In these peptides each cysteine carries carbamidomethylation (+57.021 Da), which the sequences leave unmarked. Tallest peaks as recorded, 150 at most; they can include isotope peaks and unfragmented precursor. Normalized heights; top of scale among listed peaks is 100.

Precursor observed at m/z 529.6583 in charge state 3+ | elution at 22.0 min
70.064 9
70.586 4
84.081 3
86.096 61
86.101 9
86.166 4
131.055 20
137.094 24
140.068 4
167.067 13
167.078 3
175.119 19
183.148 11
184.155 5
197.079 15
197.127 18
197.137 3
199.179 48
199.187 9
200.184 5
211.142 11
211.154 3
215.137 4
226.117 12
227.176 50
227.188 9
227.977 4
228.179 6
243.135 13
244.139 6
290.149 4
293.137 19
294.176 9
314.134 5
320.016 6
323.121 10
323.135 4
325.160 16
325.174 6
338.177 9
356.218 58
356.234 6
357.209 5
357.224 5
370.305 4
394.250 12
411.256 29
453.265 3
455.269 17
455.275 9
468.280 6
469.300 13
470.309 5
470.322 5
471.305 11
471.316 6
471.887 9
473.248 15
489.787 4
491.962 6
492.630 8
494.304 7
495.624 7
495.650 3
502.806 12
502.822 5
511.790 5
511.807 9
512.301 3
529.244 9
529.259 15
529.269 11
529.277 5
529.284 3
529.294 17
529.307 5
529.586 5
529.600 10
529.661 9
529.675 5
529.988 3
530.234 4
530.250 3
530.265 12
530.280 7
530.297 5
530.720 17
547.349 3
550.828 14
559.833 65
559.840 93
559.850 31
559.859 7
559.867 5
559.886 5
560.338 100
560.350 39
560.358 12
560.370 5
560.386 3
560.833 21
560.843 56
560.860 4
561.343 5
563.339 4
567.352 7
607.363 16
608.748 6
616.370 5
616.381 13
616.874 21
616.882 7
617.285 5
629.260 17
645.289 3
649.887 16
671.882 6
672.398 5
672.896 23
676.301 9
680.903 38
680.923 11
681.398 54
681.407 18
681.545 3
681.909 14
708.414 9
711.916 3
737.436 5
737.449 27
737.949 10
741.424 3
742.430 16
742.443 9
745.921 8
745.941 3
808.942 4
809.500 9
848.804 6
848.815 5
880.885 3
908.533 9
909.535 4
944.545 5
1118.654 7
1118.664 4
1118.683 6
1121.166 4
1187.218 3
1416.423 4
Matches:
* LLEIPLTVTHPVVR (99%)
Modifications: none; Calculated monoisotopic mass: 1585.9556 Da; Precursor error: -1.6 ppm; Intensity explained: 34%; Bond coverage: 9 of 13; From protein: Alpha-2-macroglobulin (A2M, P01023); Location: 1109-1122; Protein's organism: Homo sapiens; Precursor neutral mass: 1585.953 Da; Residues the ladder does not order: P5-L6, T7-V8, P11-V13
Annotation: 559.840: y10²⁺ | 86.096: immonium L/I | 356.218: b3 | 227.176: b2 | 199.179: a2 | 680.903: y12²⁺ | 411.256: y11³⁺ | 737.449: y13²⁺ | 175.119: y1 | 681.407: y12²⁺ M+1 | 607.363: y5 | 681.909: y12²⁺ M+2 | 550.828: y10-H2O²⁺ | 469.300: b4 | 616.381: y11²⁺ | 502.806: y9-NH3²⁺ | 737.949: y13²⁺ M+1 | 529.661: prec³⁺ | 708.414: y6 | 70.064: immonium P | 908.533: y8 | 616.882: y11²⁺ M+1 | 491.962: y13³⁺ | 228.179: b2 M+1 | 356.234: y3-NH3 | 672.398: y12-NH3²⁺ | 357.224: b3 M+1 | 200.184: a2 M+1 | 470.309: y4 | 1118.664: y10 | 909.535: y8 M+1

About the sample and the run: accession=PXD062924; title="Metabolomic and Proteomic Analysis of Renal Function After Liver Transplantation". Sample origin: Homo sapiens. The sample: run type: pooled QC; method: iterative MS/MS, 8 µl injection, HSA/immunoglobulin depleted. Proteins were cut into peptides with trypsin. The data were collected using CID fragmentation.